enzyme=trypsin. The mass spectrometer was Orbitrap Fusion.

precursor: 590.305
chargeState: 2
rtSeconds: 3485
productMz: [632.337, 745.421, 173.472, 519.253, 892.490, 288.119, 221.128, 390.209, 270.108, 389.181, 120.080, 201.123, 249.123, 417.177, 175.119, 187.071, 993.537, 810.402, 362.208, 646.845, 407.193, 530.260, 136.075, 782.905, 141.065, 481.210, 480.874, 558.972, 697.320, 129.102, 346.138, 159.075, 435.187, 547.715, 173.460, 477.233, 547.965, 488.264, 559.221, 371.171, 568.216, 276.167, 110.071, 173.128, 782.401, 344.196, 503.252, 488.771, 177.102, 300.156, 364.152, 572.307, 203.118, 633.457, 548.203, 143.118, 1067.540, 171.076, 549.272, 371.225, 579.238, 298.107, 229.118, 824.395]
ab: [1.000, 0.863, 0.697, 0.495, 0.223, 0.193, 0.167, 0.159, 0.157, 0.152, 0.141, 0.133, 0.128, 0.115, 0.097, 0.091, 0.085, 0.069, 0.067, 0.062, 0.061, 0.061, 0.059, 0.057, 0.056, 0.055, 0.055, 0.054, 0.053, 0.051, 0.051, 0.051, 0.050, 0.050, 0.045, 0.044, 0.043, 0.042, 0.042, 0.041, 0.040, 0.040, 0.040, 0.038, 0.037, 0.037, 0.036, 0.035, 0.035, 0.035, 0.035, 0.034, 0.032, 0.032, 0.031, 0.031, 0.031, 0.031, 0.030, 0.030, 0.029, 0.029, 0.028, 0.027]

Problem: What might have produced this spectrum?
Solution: {"ADTFLLENTR": "99%"}

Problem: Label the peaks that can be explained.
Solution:
120.080 imm(F)
159.075 a2+
175.119 y1+
187.071 b2+
221.128 int TF-CO
249.123 int TF
270.108 b3-H2O+
276.167 y2+
288.119 b3+
344.196 int TFL-H2O
346.138 int DTF-H2O
362.208 int TFL
364.152 int DTF
390.209 y3+
407.193 a4+
417.177 b4-H2O+
435.187 b4+
477.233 int DTFL
488.264 y8-H2O++
519.253 y4+
530.260 b5-H2O+
632.337 y5+
745.421 y6+
892.490 y7+
993.537 y8+

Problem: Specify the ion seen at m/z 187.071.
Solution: That's b2+ at m/z 187.071, in other words the first 2 residues (AD), charge 1+.

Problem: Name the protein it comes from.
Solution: Complement C5 (A0A8D0PQF8), residues 1171 to 1180; it is shared, with other genes numbering 5.

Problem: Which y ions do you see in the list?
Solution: y1, y2, y3, y4, y5, y6, y7 and y8.